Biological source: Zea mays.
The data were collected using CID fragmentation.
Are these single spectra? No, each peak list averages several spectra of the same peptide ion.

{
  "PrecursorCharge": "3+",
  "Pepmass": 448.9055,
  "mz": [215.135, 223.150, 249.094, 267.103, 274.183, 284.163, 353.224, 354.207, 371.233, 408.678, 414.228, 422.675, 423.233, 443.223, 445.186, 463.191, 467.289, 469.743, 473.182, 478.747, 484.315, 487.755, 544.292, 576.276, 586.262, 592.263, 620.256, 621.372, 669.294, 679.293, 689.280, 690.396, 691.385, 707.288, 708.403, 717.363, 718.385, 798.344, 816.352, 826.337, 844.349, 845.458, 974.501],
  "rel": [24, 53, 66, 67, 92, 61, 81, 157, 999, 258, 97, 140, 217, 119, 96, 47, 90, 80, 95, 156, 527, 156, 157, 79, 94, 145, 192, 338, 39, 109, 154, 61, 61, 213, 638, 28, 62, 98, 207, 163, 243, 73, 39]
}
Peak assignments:
- y2, 274.183
- y3, 371.233
- y4, 484.315
- y5, 621.372
- y6, 708.403
- y7, 845.458
- y7 2+, 423.233
- y8, 974.501
- y8 2+, 487.755
- y9 2+, 544.292
- y3-H2O, 353.224
- y3-NH3, 354.207
- y4-NH3, 467.289
- y6-H2O, 690.396
- y7-H2O 2+, 414.228
- y8-H2O 2+, 478.747
- b5-NH3, 620.256
- b6-NH3, 707.288
- b7-NH3, 844.349
- b7-NH3 2+, 422.675
- prec-NH3 3+, 443.223
- internal EH-H2O, 249.094
- internal EH, 267.103
Candidates, best first:
  QEIEHSHLPVR [99%]
Modifications: none; Chemical formula: C58H93N19O18; Monoisotopic mass: 1343.6946 Da; Explained intensity: 72%; Bond coverage: 8 of 10